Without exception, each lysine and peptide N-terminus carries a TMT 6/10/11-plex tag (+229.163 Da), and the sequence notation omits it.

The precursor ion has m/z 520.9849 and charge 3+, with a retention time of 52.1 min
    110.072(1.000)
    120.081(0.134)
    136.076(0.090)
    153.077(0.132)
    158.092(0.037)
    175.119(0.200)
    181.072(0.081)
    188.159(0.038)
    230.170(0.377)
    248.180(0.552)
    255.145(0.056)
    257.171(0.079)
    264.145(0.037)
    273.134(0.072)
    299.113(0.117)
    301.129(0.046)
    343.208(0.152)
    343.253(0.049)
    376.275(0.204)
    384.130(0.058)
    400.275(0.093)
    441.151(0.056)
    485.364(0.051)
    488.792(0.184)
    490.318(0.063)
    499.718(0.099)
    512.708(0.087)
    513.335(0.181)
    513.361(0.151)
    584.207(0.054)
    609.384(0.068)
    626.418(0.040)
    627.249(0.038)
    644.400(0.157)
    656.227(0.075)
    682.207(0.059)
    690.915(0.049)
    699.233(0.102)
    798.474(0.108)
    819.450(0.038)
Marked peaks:
m/z 376.28: y(1)
m/z 513.34: y(2)
m/z 257.17: y(2)++
m/z 626.42: y(3)
m/z 343.25: b(1)
m/z 400.28: b(2)
m/z 513.36: b(3)
m/z 644.40: b(4)
m/z 798.47: b(6)
m/z 485.36: a(3)
m/z 110.07: immonium H
m/z 230.17: intact tag
Ranking:
* IGIMPGHIHK (0.99)
PTMs: only the fixed ones | Chemical formula: C66[13C]8H123N17[15N]2O15S | Monoisotopic mass: 1559.9376 Da | Precursor error: -3.0 ppm | Share of listed intensity explained: 47% | Bonds covered: 8 of 9

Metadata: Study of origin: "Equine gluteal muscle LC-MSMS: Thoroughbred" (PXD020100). organism=Equus caballus. The sample: strain: Thoroughbred; material: gluteus medius muscle; mixed groups: 5 RER-susceptible and 5 control horses in one TMT11 multiplex. Digestion was done with trypsin. Measured on Q Exactive HF.